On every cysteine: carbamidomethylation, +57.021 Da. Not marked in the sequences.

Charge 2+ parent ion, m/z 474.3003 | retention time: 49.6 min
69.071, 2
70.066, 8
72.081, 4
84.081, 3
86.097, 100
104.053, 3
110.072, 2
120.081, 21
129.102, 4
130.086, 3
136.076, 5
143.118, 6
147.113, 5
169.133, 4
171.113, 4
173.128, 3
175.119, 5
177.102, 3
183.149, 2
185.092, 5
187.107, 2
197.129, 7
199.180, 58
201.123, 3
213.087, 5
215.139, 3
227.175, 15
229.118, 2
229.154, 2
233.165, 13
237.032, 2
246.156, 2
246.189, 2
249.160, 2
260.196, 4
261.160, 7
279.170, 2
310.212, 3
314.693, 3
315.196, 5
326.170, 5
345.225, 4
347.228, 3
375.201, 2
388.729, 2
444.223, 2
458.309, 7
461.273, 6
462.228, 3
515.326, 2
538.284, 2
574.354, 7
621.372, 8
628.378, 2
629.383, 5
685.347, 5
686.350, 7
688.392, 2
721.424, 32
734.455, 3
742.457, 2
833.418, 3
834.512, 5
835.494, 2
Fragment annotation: {"147.113": "y1", "260.196": "y2", "347.228": "y3", "461.273": "y4", "574.354": "y5", "721.424": "y6", "834.512": "y7", "227.175": "b2", "129.102": "y1-H2O", "130.086": "y1-NH3", "279.170": "y5-NH3++", "199.180": "a2", "173.128": "SL-CO internal", "201.123": "SL internal", "233.165": "IF-CO internal", "261.160": "IF internal", "375.201": "FLN internal", "84.081": "immonium K-NH3", "86.097": "immonium L/I", "120.081": "immonium F"}
Candidate: IIFLNSLK (high, 99%)
Elemental formula: C46H78N10O11
Theoretical neutral mass: 946.5852 Da
Precursor mass error: +0.9 ppm
Intensity explained: 65%
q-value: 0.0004
Protein's organism: Psylliodes chrysocephalus
Residues whose order the peaks leave open: none

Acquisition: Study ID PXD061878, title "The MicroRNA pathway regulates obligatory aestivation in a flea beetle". Species: Psylliodes chrysocephalus. Recorded for this sample: material: whole body, adult females (pool of 4). Protease used: trypsin. Mass spectrometer Q Exactive, fragmentation HCD.